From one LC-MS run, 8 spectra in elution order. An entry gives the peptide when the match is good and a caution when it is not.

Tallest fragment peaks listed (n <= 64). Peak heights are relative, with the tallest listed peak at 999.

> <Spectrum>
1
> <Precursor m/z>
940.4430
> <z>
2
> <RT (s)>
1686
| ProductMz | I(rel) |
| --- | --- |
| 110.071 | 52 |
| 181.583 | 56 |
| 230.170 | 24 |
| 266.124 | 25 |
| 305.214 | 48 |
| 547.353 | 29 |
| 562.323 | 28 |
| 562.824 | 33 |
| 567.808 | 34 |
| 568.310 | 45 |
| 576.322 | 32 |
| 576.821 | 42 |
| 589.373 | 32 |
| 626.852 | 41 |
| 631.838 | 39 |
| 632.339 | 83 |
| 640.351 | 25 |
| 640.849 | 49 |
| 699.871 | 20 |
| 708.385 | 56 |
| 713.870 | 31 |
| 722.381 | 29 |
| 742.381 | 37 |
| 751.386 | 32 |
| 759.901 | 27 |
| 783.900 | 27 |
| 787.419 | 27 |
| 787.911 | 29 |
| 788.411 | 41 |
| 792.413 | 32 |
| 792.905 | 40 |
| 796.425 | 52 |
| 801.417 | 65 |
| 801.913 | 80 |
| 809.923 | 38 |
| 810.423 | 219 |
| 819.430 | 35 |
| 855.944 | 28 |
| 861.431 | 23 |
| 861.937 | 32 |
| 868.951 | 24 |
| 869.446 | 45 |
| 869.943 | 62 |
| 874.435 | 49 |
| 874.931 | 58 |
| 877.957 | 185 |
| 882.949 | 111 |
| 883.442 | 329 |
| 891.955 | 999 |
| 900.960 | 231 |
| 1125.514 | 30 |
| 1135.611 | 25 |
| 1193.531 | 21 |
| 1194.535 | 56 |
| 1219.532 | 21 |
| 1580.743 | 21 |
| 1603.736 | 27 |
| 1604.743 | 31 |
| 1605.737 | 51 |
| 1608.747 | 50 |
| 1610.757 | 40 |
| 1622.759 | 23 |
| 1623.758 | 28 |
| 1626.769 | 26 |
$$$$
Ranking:
- [TMTpro]-QRS[Phospho]REAHQYGTY (80%)
- [TMTpro]-QRSREAHQYGTY[Phospho] (10%)
The doubt is over which residue is modified.
Taxon: Plasmodium falciparum
Fragment annotation (top candidate): 110.07 imm(H), 305.21 intact tag, 576.82 b7-H3PO4²⁺ isotope, 589.37 b2, 576.32 b7-H3PO4²⁺, 640.35 b8-H3PO4²⁺, 1193.53 y10-H3PO4, 1580.74 b10-NH3

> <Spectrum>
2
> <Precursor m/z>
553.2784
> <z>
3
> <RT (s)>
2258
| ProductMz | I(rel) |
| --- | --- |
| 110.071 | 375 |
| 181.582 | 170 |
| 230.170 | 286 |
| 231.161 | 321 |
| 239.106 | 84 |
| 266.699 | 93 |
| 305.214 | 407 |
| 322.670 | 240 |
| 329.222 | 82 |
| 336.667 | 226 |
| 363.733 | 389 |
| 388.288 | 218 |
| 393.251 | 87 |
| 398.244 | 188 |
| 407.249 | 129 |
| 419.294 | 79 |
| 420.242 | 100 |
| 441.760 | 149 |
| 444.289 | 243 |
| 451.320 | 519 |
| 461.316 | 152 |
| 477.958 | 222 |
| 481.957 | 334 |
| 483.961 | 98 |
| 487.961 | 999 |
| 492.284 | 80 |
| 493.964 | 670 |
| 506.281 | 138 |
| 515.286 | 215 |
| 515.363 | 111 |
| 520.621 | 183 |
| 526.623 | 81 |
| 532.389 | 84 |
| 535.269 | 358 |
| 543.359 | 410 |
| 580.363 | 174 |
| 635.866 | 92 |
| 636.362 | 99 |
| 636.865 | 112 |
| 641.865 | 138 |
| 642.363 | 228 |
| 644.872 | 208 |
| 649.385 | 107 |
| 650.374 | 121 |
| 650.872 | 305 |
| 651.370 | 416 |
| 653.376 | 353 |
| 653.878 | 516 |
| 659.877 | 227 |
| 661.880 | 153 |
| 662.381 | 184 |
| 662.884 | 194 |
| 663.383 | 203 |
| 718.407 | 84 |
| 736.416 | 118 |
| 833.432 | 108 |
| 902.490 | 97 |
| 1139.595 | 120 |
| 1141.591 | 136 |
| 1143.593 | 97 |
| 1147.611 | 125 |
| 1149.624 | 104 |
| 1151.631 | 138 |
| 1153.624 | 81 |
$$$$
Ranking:
- [TMTpro]-RVPS[Phospho]SS[Phospho]EK[TMTpro] (95%)
Elemental formula: C52[13C]14H116N14[15N]4O26P2; Cleavages seen: 4 of 7; Taxon: Plasmodium falciparum; Residues whose order the peaks leave open: V2-P3, S4-S6
Fragment annotation: 451.32 y1, 543.36 b2-NH3, 305.21 intact tag, 363.73 b4-H3PO4²⁺, 231.16 b1²⁺, 520.62 parent-H3PO4³⁺, 580.36 y2, 461.32 b1, 407.25 b5-H3PO4²⁺, 736.42 y4-H3PO4, 649.39 y3-H3PO4, 532.39 a2, 329.22 b3²⁺

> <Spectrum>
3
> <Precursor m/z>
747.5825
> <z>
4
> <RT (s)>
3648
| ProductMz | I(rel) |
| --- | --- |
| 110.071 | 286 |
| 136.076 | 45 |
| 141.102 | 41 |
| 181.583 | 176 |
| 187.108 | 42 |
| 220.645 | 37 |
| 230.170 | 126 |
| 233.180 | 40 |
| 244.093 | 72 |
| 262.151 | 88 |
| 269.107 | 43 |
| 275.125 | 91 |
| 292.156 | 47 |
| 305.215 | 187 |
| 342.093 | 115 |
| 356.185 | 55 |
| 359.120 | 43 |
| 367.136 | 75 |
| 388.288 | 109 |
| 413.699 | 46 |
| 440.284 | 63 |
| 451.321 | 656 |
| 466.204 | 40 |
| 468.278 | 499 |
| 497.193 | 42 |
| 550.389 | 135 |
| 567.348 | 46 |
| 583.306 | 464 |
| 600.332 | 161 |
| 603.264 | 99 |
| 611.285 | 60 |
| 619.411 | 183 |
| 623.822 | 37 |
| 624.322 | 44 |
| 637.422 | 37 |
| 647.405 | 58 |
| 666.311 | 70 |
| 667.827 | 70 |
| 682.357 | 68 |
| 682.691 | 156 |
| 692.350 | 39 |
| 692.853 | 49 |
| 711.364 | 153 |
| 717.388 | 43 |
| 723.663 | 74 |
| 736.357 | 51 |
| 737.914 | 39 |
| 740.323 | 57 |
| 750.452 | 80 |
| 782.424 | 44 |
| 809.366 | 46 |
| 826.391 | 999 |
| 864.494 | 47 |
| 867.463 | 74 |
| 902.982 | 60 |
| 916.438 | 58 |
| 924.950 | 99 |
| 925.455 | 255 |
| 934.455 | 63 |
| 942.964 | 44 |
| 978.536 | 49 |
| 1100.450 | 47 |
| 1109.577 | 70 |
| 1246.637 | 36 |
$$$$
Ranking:
- [TMTpro]-YDQDVSS[Phospho]NNVHHMNNMS[Phospho]VK[TMTpro] (50%)
- [TMTpro]-YDQDVS[Phospho]SNNVHHMNNMS[Phospho]VK[TMTpro] (50%)
The doubt is over which residue is modified.
Taxon: Plasmodium falciparum
Fragment annotation (top candidate): 826.39 b4, 451.32 y1, 468.28 b1, 583.31 b2, 110.07 imm(H), 925.46 b5, 305.22 intact tag, 619.41 y3-H3PO4, 711.36 b3, 550.39 y2, 275.13 HH internal, 750.45 y4-H3PO4, 244.09 DQ internal, 1109.58 y7-H3PO4, 440.28 a1, 692.85 y9-H3PO4²⁺ isotope, 978.54 y6-H3PO4, 864.49 y5-H3PO4, 809.37 b4-NH3, 136.08 imm(Y), 624.32 y8-H3PO4²⁺ isotope, 269.11 HM internal, 717.39 y3, 359.12 DQD internal, 187.11 VS internal, 497.19 HMNN internal, 692.35 y9-H3PO4²⁺, 623.82 y8-H3PO4²⁺, 1246.64 y8-H3PO4

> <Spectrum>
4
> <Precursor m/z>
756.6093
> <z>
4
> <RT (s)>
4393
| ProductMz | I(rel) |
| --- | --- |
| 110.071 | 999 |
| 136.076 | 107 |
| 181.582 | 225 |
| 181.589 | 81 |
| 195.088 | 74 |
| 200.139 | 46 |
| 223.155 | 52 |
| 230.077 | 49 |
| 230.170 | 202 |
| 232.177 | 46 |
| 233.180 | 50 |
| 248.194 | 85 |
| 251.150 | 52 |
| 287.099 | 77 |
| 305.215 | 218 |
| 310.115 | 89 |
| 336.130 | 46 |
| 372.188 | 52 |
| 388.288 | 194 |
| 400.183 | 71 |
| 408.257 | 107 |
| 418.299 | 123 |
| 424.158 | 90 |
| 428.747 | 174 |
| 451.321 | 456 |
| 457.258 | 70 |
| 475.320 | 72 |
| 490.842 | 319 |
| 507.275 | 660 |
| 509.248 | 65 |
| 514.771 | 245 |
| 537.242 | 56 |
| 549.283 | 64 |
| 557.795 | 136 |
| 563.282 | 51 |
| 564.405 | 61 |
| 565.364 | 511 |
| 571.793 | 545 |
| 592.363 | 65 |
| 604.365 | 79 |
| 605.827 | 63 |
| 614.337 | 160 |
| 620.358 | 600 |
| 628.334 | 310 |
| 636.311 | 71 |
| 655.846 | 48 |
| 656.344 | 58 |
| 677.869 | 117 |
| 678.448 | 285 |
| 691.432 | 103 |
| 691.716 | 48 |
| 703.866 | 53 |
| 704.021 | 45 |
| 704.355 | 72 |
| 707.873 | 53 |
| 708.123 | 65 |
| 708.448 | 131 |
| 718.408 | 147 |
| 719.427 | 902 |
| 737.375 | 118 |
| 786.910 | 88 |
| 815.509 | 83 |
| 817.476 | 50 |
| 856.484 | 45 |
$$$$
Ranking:
- [TMTpro]-SDIVHGDNIVYS[Phospho]NNS[Phospho]EHLNK[TMTpro] (55%)
- [TMTpro]-SDIVHGDNIVY[Phospho]SNNS[Phospho]EHLNK[TMTpro] (25%)
- [TMTpro]-SDIVHGDNIVY[Phospho]S[Phospho]NNSEHLNK[TMTpro] (20%)
The doubt is over which residue is modified.
Taxon: Plasmodium falciparum
Fragment annotation (top candidate): 110.07 imm(H), 719.43 b4, 507.28 b2, 620.36 b3, 571.79 b8²⁺, 565.36 y2, 451.32 y1, 628.33 b9²⁺, 678.45 y3, 514.77 b7²⁺, 305.22 intact tag, 428.75 b5²⁺, 677.87 b10²⁺, 136.08 imm(Y), 408.26 y4²⁺, 691.43 a4, 424.16 HGDN internal, 310.12 HGD internal, 815.51 y4, 287.10 GDN internal, 195.09 HG internal, 400.18 GDNI internal, 457.26 b6²⁺, 592.36 a3, 251.15 HL internal, 223.16 HL-CO internal, 563.28 b8-NH3²⁺, 230.08 DN internal, 856.48 b5

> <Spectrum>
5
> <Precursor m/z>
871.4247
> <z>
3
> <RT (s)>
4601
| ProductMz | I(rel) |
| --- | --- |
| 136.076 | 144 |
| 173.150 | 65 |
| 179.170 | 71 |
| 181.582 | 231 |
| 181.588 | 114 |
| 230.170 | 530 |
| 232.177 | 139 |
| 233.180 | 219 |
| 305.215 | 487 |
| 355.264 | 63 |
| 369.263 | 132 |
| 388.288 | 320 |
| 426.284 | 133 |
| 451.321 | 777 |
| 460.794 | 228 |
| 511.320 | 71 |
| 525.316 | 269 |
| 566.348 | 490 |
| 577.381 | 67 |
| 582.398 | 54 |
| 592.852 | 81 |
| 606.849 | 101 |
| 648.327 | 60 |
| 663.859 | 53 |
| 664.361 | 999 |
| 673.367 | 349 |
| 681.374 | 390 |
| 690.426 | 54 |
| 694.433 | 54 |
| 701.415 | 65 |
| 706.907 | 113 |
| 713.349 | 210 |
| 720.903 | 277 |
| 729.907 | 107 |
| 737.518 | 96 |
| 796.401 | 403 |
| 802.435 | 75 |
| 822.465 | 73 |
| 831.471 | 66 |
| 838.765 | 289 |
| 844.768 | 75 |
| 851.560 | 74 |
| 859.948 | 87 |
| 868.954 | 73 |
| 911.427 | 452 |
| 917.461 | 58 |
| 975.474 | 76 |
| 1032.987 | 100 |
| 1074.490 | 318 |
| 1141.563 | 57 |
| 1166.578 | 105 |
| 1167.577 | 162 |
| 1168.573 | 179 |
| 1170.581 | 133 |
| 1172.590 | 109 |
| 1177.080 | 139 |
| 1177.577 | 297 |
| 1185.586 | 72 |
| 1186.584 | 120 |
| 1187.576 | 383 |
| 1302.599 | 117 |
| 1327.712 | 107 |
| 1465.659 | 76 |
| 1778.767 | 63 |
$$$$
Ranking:
- [TMTpro]-K[TMTpro]NS[Phospho]EYDLYDDDDK[TMTpro] (99%)
Elemental formula: C92[13C]21H174N19[15N]6O42P; Cleavages seen: 11 of 12; Taxon: Plasmodium falciparum; Residues whose order the peaks leave open: S3-E4
Fragment annotation: 664.36 b6-H3PO4²⁺, 451.32 y1, 566.35 y2, 305.22 intact tag, 911.43 y5, 796.40 y4, 681.37 y3, 1187.58 y7, 1074.49 y6, 838.77 parent-H3PO4³⁺, 720.90 b7-H3PO4²⁺, 525.32 b4-H3PO4²⁺, 460.79 b3-H3PO4²⁺, 713.35 b6²⁺, 136.08 imm(Y), 426.28 b2²⁺, 369.26 b1²⁺, 1302.60 y8, 1327.71 b6-H3PO4, 606.85 b5-H3PO4²⁺, 737.52 b1, 859.95 b9-H3PO4²⁺, 1465.66 y9, 802.44 b8-H3PO4²⁺, 851.56 b2, 917.46 b10-H3PO4²⁺

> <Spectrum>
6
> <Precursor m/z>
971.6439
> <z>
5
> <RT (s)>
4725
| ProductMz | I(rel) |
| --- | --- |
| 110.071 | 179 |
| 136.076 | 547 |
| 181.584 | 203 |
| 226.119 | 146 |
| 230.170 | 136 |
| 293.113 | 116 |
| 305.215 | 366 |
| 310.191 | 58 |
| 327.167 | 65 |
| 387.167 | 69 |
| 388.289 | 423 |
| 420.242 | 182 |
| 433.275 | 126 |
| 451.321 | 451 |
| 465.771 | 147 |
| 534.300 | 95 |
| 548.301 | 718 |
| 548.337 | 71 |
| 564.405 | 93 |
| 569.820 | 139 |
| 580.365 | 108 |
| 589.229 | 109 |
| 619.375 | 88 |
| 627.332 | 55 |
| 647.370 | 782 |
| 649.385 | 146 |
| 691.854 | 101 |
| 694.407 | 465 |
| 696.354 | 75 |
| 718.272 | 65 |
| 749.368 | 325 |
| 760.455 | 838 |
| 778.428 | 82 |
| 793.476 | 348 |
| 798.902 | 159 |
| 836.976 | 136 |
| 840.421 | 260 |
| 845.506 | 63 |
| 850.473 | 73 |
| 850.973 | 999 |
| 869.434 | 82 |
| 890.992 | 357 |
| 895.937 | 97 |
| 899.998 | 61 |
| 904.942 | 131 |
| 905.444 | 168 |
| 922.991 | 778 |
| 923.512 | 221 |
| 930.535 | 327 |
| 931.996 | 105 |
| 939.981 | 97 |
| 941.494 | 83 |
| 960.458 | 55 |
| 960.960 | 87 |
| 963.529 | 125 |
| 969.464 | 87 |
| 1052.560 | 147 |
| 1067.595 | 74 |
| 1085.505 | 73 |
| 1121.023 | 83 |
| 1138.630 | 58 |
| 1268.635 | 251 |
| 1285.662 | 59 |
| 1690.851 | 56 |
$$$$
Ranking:
- [TMTpro]-QDVLYETDK[TMTpro]PQTM[Oxidation]DEAS[Phospho]YEET[Phospho]VDEDAHHVNEK[TMTpro] (65%)
- [TMTpro]-QDVLYETDK[TMTpro]PQT[Phospho]M[Oxidation]DEASYEET[Phospho]VDEDAHHVNEK[TMTpro] (25%)
- [TMTpro]-QDVLYETDK[TMTpro]PQTM[Oxidation]DEASY[Phospho]EET[Phospho]VDEDAHHVNEK[TMTpro] (10%)
The doubt is over which residue is modified.
Taxon: Plasmodium falciparum
Fragment annotation (top candidate): 850.97 b9²⁺, 760.46 b4, 647.37 b3, 548.30 b2, 136.08 imm(Y), 694.41 y3, 451.32 y1, 305.22 intact tag, 890.99 b10-NH3²⁺, 793.48 y4, 930.54 y5, 749.37 y10²⁺, 840.42 y12-H3PO4²⁺, 1268.64 b8, 923.51 b5, 110.07 imm(H), 905.44 y13-H3PO4²⁺ isotope, 798.90 y11²⁺, 1052.56 b6, 465.77 y5²⁺, 226.12 PQ internal, 649.39 TDK[TMTpro] internal, 569.82 y7²⁺, 904.94 y13-H3PO4²⁺, 433.28 b1, 963.53 b11²⁺, 293.11 YE internal, 589.23 PQTM[Oxidation]D internal, 580.37 y2, 691.85 y9²⁺, 534.30 y6²⁺, 619.38 a3, 969.46 y14-H3PO4²⁺, 778.43 ETDK[TMTpro] internal, 1067.60 y6, 548.34 DK[TMTpro] internal, 327.17 PQT internal, 718.27 PQTM[Oxidation]DE internal, 1138.63 y7, 627.33 y8²⁺

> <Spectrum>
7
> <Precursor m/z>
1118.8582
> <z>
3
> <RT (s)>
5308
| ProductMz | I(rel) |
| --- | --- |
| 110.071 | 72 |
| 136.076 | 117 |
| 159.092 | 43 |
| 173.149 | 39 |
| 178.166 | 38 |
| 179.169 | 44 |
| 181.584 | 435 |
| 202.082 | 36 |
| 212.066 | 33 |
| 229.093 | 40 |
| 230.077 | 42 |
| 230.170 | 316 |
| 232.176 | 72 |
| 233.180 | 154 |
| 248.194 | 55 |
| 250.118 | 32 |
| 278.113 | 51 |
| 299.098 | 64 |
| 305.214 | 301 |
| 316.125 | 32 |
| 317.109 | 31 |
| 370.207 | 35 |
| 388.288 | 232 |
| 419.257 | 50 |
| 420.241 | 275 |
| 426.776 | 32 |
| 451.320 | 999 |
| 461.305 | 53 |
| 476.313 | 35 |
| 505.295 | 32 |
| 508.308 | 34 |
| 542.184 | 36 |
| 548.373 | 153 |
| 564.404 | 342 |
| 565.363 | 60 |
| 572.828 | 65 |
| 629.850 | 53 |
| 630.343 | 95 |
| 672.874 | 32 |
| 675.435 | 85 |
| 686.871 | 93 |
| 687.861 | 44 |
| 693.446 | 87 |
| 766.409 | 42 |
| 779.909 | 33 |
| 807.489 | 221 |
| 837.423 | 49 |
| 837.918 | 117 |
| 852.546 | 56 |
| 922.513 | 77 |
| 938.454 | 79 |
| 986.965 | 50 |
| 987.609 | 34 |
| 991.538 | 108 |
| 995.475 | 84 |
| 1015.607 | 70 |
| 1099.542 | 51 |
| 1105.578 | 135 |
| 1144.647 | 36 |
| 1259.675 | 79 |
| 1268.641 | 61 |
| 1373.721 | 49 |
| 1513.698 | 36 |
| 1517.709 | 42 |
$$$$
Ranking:
- [TMTpro]-DK[TMTpro]YENNWDSNNYNS[Phospho]DNEIK[TMTpro] (99%)
Elemental formula: C123[13C]21H216N31[15N]6O52P; Cleavages seen: 13 of 18; Taxon: Plasmodium falciparum; Residues whose order the peaks leave open: S9-S14
Fragment annotation: 451.32 y1, 564.40 y2, 305.21 intact tag, 420.24 b1, 807.49 y4, 1105.58 y7-H3PO4, 136.08 imm(Y), 991.54 y6-H3PO4, 686.87 b6²⁺, 693.45 y3, 675.44 y3-H2O, 922.51 y5, 1015.61 b3, 572.83 b4²⁺, 299.10 DSN-H2O internal, 1268.64 y8-H3PO4, 852.55 b2, 629.85 b5²⁺, 278.11 NY internal, 837.42 b8²⁺, 159.09 imm(W), 230.08 DN internal, 229.09 NN internal, 1144.65 b4, 202.08 SN internal, 987.61 a3, 508.31 b3²⁺, 779.91 b7²⁺, 316.13 SNN internal, 426.78 b2²⁺, 250.12 NY-CO internal, 317.11 DSN internal

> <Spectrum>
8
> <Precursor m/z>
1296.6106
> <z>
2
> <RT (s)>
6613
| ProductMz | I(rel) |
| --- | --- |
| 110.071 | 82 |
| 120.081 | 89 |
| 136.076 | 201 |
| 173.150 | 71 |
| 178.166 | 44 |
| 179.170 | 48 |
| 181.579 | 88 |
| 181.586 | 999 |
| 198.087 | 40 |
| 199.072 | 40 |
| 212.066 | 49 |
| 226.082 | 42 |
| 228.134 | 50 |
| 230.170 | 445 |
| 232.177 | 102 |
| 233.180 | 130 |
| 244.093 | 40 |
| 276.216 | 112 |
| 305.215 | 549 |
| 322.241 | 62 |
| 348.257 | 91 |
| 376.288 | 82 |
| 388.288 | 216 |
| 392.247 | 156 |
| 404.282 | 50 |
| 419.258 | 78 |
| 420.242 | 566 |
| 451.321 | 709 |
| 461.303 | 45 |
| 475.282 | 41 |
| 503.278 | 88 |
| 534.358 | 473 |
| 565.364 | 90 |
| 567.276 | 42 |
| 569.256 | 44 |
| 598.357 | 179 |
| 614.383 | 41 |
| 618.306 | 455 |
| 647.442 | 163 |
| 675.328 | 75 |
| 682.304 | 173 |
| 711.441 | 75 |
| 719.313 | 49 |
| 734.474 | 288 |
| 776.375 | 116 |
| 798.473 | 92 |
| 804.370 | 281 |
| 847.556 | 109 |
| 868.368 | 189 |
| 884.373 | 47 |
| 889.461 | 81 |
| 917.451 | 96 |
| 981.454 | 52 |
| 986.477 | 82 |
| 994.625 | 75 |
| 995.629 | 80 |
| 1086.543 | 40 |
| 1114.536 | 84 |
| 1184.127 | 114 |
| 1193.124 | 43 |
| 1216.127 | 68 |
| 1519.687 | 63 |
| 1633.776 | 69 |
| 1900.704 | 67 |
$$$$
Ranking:
- [TMTpro]-DM[Oxidation]DGEIS[Phospho]QEEFLSIM[Oxidation]K[TMTpro] (95%)
Elemental formula: C95[13C]14H177N20[15N]4O41PS2; Cleavages seen: 9 of 15; Residues whose order the peaks leave open: G4-E5, S7-L12
Fragment annotation: 451.32 y1, 420.24 b1, 305.22 intact tag, 534.36 y2-CH4SO, 618.31 b3-CH4SO, 734.47 y4-CH4SO, 804.37 b5-CH4SO, 868.37 b5, 598.36 y2, 682.30 b3, 647.44 y3-CH4SO, 392.25 a1, 847.56 y5-CH4SO, 917.45 b6-CH4SO, 798.47 y4, 120.08 imm(F), 503.28 b2-CH4SO, 995.63 y6-CH4SO isotope, 675.33 b4-CH4SO, 994.63 y6-CH4SO, 711.44 y3, 981.45 b6, 567.28 b2

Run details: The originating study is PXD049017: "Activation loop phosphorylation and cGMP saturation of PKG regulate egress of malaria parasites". The sample was obtained from Plasmodium falciparum 3D7. Recorded for this sample: strain: 3D7; material: schizonts; treatment: compound 2 for 2 h then washout for 15 min; extract: phosphopeptides (SMOAC TiO2 and Fe-NTA), high pH reversed-phase fraction; tmt mix: PKG-GFP control, pkg T695A and pkg T695E lines (rapamycin treated), 3 biological x 2 technical replicates; fraction: 4. Peptides were produced with trypsin as the protease. Recorded with HCD fragmentation (instrument: Orbitrap Eclipse).